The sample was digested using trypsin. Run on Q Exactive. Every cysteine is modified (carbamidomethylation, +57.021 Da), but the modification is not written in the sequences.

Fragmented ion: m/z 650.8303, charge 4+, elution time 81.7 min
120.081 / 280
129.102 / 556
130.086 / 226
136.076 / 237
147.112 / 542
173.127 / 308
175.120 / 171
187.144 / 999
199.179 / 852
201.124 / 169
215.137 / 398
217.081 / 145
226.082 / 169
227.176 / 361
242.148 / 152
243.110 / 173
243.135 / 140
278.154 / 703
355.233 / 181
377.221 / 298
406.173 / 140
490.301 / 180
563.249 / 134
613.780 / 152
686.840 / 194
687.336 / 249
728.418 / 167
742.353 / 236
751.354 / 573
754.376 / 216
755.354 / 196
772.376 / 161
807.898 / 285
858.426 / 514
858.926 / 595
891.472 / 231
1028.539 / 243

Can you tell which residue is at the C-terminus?
Residue: lysine (K).

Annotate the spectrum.
y1 147.112, y2 278.154, y3 377.221, y4 490.301, y6 728.418, y7 891.472, y8 1028.539, y11(2+) 686.840, y12(2+) 751.354, y13(2+) 807.898, y14(2+) 858.426, b2 227.176, b3 355.233, b7 772.376, y1-18 129.102, y1-17 130.086, y12-18(2+) 742.353, b7-18 754.376, b7-17 755.354, a2 199.179, internal SI-28 173.127, internal IT-28 187.144, internal SI 201.124, internal IT 215.137, internal SE 217.081, internal LQ 242.148, internal QN 243.110, internal IE 243.135, imm(Y) 136.076, y11(2+) 13C 687.336, y14(2+) 13C 858.926

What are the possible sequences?
1. LLQNSESITIENTEHYTHLVMK	99%

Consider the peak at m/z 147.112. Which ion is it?
m/z 147.112 is labelled y1, which refers to the last residue (K), charge 1+.